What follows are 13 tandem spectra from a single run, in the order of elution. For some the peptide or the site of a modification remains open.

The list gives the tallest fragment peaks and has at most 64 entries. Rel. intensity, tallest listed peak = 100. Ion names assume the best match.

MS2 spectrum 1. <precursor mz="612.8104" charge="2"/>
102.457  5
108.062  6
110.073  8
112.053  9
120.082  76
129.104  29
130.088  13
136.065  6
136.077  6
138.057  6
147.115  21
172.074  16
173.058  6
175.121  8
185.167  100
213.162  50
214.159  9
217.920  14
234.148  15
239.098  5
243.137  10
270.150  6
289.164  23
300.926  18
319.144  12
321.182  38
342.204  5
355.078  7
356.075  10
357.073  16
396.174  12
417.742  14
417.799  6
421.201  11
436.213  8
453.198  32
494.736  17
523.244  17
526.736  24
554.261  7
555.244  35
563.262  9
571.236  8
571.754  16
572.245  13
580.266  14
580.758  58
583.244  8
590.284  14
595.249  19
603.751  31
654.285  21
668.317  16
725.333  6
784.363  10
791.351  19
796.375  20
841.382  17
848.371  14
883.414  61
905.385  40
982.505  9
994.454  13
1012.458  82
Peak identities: [(175.121, "y(1)"), (289.164, "y(3)"), (668.317, "y(7)"), (796.375, "y(8)"), (883.414, "y(9)"), (1012.458, "y(10)"), (563.262, "y(11)^2+"), (213.162, "b(2)"), (342.204, "b(3)"), (994.454, "y(10)-H2O"), (554.261, "y(11)-H2O^2+"), (791.351, "b(8)-NH3"), (185.167, "a(2)")]
Call: VIESQN[-17.0265]GPQGGR, 0.50; alternatively VIESQNGPQ[-17.0265]GGR, 0.20; alternatively something unlisted, 0.30
The peaks do not settle the modification site.
Precursor neutral mass: 1223.606 Da

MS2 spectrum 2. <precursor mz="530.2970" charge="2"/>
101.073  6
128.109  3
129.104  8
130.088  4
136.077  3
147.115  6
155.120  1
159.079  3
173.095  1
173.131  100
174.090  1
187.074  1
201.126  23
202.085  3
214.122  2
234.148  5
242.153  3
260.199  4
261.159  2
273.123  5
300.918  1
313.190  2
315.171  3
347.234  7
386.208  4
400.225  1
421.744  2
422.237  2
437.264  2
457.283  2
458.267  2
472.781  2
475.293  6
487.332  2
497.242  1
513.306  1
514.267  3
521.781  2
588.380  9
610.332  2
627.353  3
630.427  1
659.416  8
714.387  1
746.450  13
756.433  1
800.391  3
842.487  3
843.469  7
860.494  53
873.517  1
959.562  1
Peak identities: [(147.115, "y(1)"), (260.199, "y(2)"), (630.427, "y(5)"), (873.517, "y(7)"), (437.264, "y(7)^2+"), (472.781, "y(8)^2+"), (187.074, "b(2)"), (800.391, "b(7)"), (129.104, "y(1)-H2O"), (130.088, "y(1)-NH3"), (159.079, "a(2)"), (273.123, "a(3)"), (521.781, "p-NH3^2+")]
Call: DANEKLEIK, 0.75; alternatively something unlisted, 0.25
Precursor neutral mass: 1058.579 Da

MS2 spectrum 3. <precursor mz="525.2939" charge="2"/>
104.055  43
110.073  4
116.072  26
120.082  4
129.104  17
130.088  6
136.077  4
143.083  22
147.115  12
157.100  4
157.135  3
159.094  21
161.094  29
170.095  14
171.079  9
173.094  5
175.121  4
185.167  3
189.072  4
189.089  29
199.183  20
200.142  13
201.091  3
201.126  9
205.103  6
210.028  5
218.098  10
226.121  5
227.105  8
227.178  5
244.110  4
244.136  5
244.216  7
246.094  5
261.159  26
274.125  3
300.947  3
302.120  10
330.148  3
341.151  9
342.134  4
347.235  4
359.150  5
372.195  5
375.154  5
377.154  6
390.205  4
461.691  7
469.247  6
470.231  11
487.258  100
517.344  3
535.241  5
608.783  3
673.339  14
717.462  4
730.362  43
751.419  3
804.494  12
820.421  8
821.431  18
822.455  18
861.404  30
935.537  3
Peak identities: [(147.115, "y(1)"), (347.235, "y(3)"), (517.344, "y(5)"), (717.462, "y(7)"), (804.494, "y(8)"), (935.537, "y(9)"), (246.094, "b(2)"), (129.104, "y(1)-H2O"), (130.088, "y(1)-NH3"), (218.098, "a(2)"), (104.055, "Imm-M")]
Call: NMSTVAVTVK, 0.85; alternatively something unlisted, 0.15
PTMs: none; Molecular formula: C44H80N12O15S; Precursor neutral mass: 1048.573 Da; Peptide ends: one end was not made by the enzyme

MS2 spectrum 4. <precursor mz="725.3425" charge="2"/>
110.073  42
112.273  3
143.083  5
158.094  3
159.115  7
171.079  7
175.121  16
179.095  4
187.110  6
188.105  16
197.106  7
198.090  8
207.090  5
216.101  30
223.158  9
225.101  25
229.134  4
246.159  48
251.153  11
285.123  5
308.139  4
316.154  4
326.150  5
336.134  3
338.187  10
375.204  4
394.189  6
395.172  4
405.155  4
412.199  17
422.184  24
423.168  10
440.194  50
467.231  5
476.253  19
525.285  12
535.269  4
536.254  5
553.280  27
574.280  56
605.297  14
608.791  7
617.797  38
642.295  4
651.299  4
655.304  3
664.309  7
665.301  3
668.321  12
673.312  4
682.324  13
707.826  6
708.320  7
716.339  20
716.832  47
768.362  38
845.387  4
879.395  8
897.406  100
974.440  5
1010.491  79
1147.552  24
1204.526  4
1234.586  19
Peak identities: [(175.121, "y(1)"), (246.159, "y(2)"), (375.204, "y(3)"), (476.253, "y(4)"), (605.297, "y(5)"), (768.362, "y(6)"), (897.406, "y(7)"), (1010.491, "y(8)"), (1147.552, "y(9)"), (574.280, "y(9)^2+"), (1234.586, "y(10)"), (617.797, "y(10)^2+"), (668.321, "y(11)^2+"), (216.101, "b(2)"), (440.194, "b(4)"), (553.280, "b(5)"), (682.324, "b(6)"), (845.387, "b(7)"), (974.440, "b(8)"), (1204.526, "b(10)"), (158.094, "y(1)-NH3"), (229.134, "y(2)-NH3"), (879.395, "y(7)-H2O"), (608.791, "y(10)-H2O^2+"), (198.090, "b(2)-H2O"), (285.123, "b(3)-H2O"), (422.184, "b(4)-H2O"), (423.168, "b(4)-NH3"), (535.269, "b(5)-H2O"), (536.254, "b(5)-NH3"), (664.309, "b(6)-H2O"), (665.301, "b(6)-NH3"), (188.105, "a(2)"), (412.199, "a(4)"), (525.285, "a(5)"), (716.339, "p-H2O^2+"), (716.832, "p-NH3^2+"), (197.106, "int(SH-CO)"), (207.090, "int(SH-H2O)"), (223.158, "int(HI-CO)"), (225.101, "int(SH)"), (251.153, "int(HI)"), (308.139, "int(TSH-H2O)"), (326.150, "int(TSH)"), (338.187, "int(SHI)"), (467.231, "int(SHIE)"), (110.073, "Imm-H")]
Call: NTSHIEYETEAR, 0.99
PTMs: none; Molecular formula: C60H92N18O24; Precursor neutral mass: 1448.670 Da; Peptide ends: one end was not made by the enzyme

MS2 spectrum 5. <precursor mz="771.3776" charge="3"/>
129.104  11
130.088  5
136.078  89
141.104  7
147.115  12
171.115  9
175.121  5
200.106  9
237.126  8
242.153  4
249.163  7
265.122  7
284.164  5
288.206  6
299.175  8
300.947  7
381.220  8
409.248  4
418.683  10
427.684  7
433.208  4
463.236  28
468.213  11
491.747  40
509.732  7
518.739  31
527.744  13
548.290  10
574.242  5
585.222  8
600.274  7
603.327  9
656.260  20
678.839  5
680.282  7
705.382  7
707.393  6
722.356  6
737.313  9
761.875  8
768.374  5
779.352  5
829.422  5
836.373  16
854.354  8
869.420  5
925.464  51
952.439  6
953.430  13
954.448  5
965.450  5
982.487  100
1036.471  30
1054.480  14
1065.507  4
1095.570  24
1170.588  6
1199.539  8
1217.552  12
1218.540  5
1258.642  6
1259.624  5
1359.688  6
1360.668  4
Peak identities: [(147.115, "y(1)"), (409.248, "y(3)"), (603.327, "y(5)"), (925.464, "y(9)"), (463.236, "y(9)^2+"), (982.487, "y(10)"), (491.747, "y(10)^2+"), (1095.570, "y(11)"), (548.290, "y(11)^2+"), (1258.642, "y(12)"), (1359.688, "y(13)"), (656.260, "b(6)"), (854.354, "b(8)"), (953.430, "b(9)"), (1054.480, "b(10)"), (1217.552, "b(11)"), (952.439, "b(19)^2+"), (129.104, "y(1)-H2O"), (130.088, "y(1)-NH3"), (965.450, "y(10)-NH3"), (1036.471, "b(10)-H2O"), (1199.539, "b(11)-H2O"), (141.104, "a(2)"), (171.115, "int(IG)"), (237.126, "int(TY-CO)"), (265.122, "int(TY)"), (585.222, "int(PEDDQ)"), (136.078, "Imm-Y")]
Call: APEDDQPTVTYIGPN[-17.0265]GAGHYVK, 0.35; alternatively something unlisted, 0.65
Precursor neutral mass: 2311.111 Da

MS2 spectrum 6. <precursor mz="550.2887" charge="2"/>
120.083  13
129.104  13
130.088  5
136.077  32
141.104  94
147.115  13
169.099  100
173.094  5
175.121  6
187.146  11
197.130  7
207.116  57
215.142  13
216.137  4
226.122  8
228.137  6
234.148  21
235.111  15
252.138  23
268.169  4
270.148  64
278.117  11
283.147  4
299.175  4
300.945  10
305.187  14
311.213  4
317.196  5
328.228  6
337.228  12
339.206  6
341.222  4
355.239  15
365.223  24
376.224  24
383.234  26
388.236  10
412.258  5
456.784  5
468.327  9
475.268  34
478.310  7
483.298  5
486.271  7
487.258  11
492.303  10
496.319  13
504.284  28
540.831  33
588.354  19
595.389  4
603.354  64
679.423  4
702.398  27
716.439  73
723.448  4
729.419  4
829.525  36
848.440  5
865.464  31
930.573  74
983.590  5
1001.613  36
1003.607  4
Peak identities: [(175.121, "y(1)"), (317.196, "y(3)"), (388.236, "y(4)"), (475.268, "y(5)"), (588.354, "y(6)"), (702.398, "y(7)"), (865.464, "y(8)"), (235.111, "b(2)"), (848.440, "y(8)-NH3"), (207.116, "a(2)"), (120.083, "Imm-F"), (136.077, "Imm-Y")]
Call: SFYNLSAAAR, 0.99
PTMs: none; Molecular formula: C49H74N14O15; Precursor neutral mass: 1098.563 Da; Peptide ends: one end was not made by the enzyme

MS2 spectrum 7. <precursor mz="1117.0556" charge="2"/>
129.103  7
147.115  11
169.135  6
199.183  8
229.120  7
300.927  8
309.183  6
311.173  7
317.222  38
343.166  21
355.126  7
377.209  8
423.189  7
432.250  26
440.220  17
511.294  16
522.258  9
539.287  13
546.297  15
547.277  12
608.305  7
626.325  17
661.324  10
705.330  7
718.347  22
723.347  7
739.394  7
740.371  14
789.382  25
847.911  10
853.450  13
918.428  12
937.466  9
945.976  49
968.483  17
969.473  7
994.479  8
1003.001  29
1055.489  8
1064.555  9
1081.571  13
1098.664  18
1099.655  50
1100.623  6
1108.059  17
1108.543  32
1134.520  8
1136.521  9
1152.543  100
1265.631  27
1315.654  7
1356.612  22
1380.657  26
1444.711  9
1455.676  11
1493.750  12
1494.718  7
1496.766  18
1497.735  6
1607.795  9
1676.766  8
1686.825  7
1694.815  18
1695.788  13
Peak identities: [(147.115, "y(1)"), (317.222, "y(3)"), (432.250, "y(4)"), (547.277, "y(5)"), (661.324, "y(6)"), (718.347, "y(7)"), (789.382, "y(8)"), (918.428, "y(9)"), (1055.489, "y(10)"), (1152.543, "y(11)"), (1265.631, "y(12)"), (1380.657, "y(13)"), (1493.750, "y(14)"), (1607.795, "y(15)"), (1694.815, "y(16)"), (847.911, "y(16)^2+"), (945.976, "y(18)^2+"), (1003.001, "y(19)^2+"), (229.120, "b(2)"), (343.166, "b(3)"), (440.220, "b(4)"), (539.287, "b(5)"), (626.325, "b(6)"), (740.371, "b(7)"), (853.450, "b(8)"), (968.483, "b(9)"), (1081.571, "b(10)"), (1444.711, "b(13)"), (1686.825, "b(16)"), (129.103, "y(1)-H2O"), (1134.520, "y(11)-H2O"), (937.466, "y(18)-NH3^2+"), (994.479, "y(19)-NH3^2+"), (423.189, "b(4)-NH3"), (522.258, "b(5)-NH3"), (608.305, "b(6)-H2O"), (723.347, "b(7)-NH3"), (1064.555, "b(10)-NH3"), (1497.735, "b(14)-H2O"), (511.294, "a(5)"), (1108.059, "p-H2O^2+"), (1108.543, "p-NH3^2+"), (311.173, "int(NPV)")]
Call: LDNPVSNLDLPHEAGNN[+0.9840]DGLK, 0.65; alternatively LDNPVSNLDLPHEAGN[+0.9840]NDGLK, 0.35
The peaks do not settle the modification site.
Precursor neutral mass: 2232.097 Da

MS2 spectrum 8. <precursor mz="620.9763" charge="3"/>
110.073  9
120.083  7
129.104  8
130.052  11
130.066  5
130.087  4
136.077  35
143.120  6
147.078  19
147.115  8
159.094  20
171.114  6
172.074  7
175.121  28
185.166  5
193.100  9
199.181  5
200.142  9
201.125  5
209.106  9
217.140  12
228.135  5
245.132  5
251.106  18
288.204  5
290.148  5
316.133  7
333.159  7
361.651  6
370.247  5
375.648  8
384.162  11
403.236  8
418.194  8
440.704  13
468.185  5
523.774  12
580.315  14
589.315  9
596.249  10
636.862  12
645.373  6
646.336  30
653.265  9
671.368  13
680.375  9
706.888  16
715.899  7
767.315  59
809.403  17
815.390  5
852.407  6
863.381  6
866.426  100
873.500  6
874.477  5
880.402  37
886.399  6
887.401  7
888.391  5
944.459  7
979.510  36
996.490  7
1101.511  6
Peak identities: [(175.121, "y(1)"), (290.148, "y(2)"), (403.236, "y(3)"), (589.315, "y(4)"), (646.336, "y(5)"), (809.403, "y(6)"), (866.426, "y(7)"), (979.510, "y(8)"), (209.106, "b(2)"), (468.185, "b(5)"), (596.249, "b(6)"), (653.265, "b(7)"), (767.315, "b(8)"), (384.162, "b(8)^2+"), (880.402, "b(9)"), (440.704, "b(9)^2+"), (375.648, "b(8)-NH3^2+"), (863.381, "b(9)-NH3"), (852.407, "a(9)"), (143.120, "int(IG-CO)"), (171.114, "int(IG)"), (172.074, "int(GN)"), (200.142, "int(NI-CO)"), (228.135, "int(NI)"), (110.073, "Imm-H"), (136.077, "Imm-Y"), (159.094, "Imm-W")]
Call: AHGDSQGNIIGYGWLDR via the M+2 peak, 0.99
PTMs: none; Molecular formula: C81H119N25O26; Precursor neutral mass: 1859.907 Da (M+2 peak)

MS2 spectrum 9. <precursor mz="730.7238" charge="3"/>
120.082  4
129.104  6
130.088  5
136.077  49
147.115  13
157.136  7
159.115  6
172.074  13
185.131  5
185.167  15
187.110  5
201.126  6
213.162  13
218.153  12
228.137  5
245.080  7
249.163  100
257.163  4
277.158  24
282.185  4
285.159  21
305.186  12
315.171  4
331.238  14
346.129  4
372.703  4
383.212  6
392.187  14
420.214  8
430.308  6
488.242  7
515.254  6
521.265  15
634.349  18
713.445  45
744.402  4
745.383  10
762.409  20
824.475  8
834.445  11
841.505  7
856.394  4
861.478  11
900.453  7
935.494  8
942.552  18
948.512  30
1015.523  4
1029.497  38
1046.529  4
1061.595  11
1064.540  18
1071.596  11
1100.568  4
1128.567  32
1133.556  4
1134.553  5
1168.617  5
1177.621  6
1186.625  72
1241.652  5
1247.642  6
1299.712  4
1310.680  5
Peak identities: [(147.115, "y(1)"), (305.186, "y(3)"), (420.214, "y(4)"), (521.265, "y(5)"), (634.349, "y(6)"), (762.409, "y(7)"), (861.478, "y(8)"), (948.512, "y(9)"), (1061.595, "y(10)"), (185.131, "b(2)"), (900.453, "b(8)"), (1029.497, "b(9)"), (515.254, "b(9)^2+"), (1128.567, "b(10)"), (1241.652, "b(11)"), (129.104, "y(1)-H2O"), (130.088, "y(1)-NH3"), (744.402, "y(7)-H2O"), (745.383, "y(7)-NH3"), (372.703, "y(7)-H2O^2+"), (1310.680, "b(12)-H2O"), (157.136, "a(2)"), (1100.568, "a(10)"), (315.171, "int(SVQ)")]
Call: ALTLRDDDEVLSVQITDGTK via the M+1 peak, 0.99
PTMs: none; Molecular formula: C92H157N25O36; Precursor neutral mass: 2189.150 Da (M+1 peak)

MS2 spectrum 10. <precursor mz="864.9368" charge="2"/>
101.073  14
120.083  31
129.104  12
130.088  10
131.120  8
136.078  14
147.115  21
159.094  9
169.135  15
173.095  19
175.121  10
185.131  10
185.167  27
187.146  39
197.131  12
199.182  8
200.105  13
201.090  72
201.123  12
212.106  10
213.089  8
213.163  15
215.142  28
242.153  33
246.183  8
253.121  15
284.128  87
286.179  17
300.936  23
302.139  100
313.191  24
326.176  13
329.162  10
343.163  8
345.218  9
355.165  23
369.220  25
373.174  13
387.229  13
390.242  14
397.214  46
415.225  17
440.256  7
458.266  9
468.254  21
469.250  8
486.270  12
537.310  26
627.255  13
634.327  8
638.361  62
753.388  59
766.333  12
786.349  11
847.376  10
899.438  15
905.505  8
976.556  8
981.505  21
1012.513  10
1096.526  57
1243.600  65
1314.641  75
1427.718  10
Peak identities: [(147.115, "y(1)"), (246.183, "y(2)"), (390.242, "y(4)"), (537.310, "y(5)"), (638.361, "y(6)"), (753.388, "y(7)"), (981.505, "y(9)"), (1096.526, "y(10)"), (1243.600, "y(11)"), (1314.641, "y(12)"), (1427.718, "y(13)"), (201.090, "b(2)"), (302.139, "b(3)"), (415.225, "b(4)"), (486.270, "b(5)"), (129.104, "y(1)-H2O"), (130.088, "y(1)-NH3"), (284.128, "b(3)-H2O"), (397.214, "b(4)-H2O"), (468.254, "b(5)-H2O"), (173.095, "a(2)"), (387.229, "a(4)"), (458.266, "a(5)"), (185.131, "int(IA)"), (187.146, "int(TI-CO)"), (197.131, "int(TI-H2O)"), (215.142, "int(TI)"), (286.179, "int(TIA)"), (120.083, "Imm-F")]
Call: AETIAFDDLN[+0.9840]TFGSVK, 0.99
PTMs: deamidation on N10; Molecular formula: C77H117N17O28; Precursor neutral mass: 1727.859 Da

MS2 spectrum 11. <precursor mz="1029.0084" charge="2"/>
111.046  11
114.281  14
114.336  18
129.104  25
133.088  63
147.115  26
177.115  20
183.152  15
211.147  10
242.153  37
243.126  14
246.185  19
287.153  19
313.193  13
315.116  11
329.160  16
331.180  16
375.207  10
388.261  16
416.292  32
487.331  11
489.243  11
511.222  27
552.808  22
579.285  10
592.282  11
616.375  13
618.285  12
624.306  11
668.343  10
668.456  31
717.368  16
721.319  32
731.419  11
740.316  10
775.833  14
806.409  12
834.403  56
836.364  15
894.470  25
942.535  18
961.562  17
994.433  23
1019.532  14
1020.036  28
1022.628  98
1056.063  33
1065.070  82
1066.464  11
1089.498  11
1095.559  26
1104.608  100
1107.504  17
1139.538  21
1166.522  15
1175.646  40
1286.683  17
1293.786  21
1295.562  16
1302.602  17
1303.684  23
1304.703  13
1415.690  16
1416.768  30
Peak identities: [(147.115, "y(1)"), (1139.538, "y(10)"), (1302.602, "y(11)"), (1415.690, "y(12)"), (242.153, "b(2)"), (129.104, "y(1)-H2O"), (511.222, "b(5)-H2O"), (624.306, "b(6)-H2O")]
Call: QLDN[+0.9840]GILYSFDQDDTAIK, 0.55; alternatively QLDNGILYSFDQDDTAIK via the M+1 peak, 0.25; alternatively something unlisted, 0.20
Deamidation and a 13C precursor both add about 1 Da.
Precursor neutral mass: 2056.002 Da

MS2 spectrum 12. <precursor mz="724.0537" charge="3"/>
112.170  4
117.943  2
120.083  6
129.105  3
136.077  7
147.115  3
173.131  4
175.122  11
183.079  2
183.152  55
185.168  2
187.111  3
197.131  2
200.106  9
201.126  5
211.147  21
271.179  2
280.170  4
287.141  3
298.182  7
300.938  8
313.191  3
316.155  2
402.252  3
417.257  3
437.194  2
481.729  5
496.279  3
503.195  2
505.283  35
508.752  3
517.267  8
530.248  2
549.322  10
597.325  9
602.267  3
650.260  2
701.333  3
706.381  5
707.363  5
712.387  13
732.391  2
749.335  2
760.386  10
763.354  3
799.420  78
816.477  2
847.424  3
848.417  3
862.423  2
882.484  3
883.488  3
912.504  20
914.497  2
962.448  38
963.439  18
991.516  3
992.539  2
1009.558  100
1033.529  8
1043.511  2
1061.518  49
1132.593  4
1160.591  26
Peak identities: [(175.122, "y(1)"), (402.252, "y(3)"), (549.322, "y(4)"), (712.387, "y(5)"), (799.420, "y(6)"), (912.504, "y(7)"), (1009.558, "y(8)"), (505.283, "y(8)^2+"), (200.106, "b(2)"), (313.191, "b(3)"), (597.325, "b(5)"), (760.386, "b(6)"), (847.424, "b(7)"), (962.448, "b(8)"), (481.729, "b(8)^2+"), (1061.518, "b(9)"), (1160.591, "b(10)"), (271.179, "y(2)-NH3"), (992.539, "y(8)-NH3"), (496.279, "y(8)-H2O^2+"), (183.079, "b(2)-NH3"), (1043.511, "b(9)-H2O"), (732.391, "a(6)"), (1033.529, "a(9)"), (1132.593, "a(10)"), (173.131, "int(IS-CO)"), (183.152, "int(PI-CO)"), (197.131, "int(VP)"), (201.126, "int(IS)"), (211.147, "int(PI)"), (280.170, "int(PIS-H2O)"), (298.182, "int(PIS)"), (503.195, "int(HYSD)"), (120.083, "Imm-F"), (136.077, "Imm-Y")]
Call: AQIFHYSDVVPISYFNIR via the M+1 peak, 0.99
PTMs: none; Molecular formula: C103H149N25O27; Precursor neutral mass: 2169.139 Da (M+1 peak)

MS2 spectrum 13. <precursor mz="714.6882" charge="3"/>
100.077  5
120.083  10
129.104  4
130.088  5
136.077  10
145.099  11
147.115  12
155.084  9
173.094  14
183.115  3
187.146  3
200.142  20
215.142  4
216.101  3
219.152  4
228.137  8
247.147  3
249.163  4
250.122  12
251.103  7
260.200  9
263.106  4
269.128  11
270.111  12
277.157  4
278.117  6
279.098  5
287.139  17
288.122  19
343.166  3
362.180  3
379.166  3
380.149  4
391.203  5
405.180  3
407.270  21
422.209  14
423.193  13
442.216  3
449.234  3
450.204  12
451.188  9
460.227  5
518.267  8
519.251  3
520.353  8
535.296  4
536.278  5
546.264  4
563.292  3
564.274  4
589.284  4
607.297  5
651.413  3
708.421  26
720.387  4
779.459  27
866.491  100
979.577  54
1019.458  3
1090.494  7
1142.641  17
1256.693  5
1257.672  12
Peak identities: [(147.115, "y(1)"), (1019.458, "y(8)"), (1090.494, "y(9)"), (228.137, "b(2)"), (343.166, "b(3)"), (129.104, "y(1)-H2O"), (130.088, "y(1)-NH3"), (200.142, "a(2)"), (120.083, "Imm-F"), (136.077, "Imm-Y")]
Call: NLDFVFTTLADDDYINHK via the M+1 peak, 0.70; alternatively something unlisted, 0.30
Precursor neutral mass: 2141.043 Da (M+1 peak)

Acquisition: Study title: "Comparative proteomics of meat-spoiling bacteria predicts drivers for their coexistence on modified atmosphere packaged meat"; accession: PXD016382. Conditions of this sample: material: bacterial cells; medium: meat simulation medium; time: exponential growth phase. The peptides come from proteins digested with trypsin. Instrument: Q Exactive HF-X (fragmentation by HCD).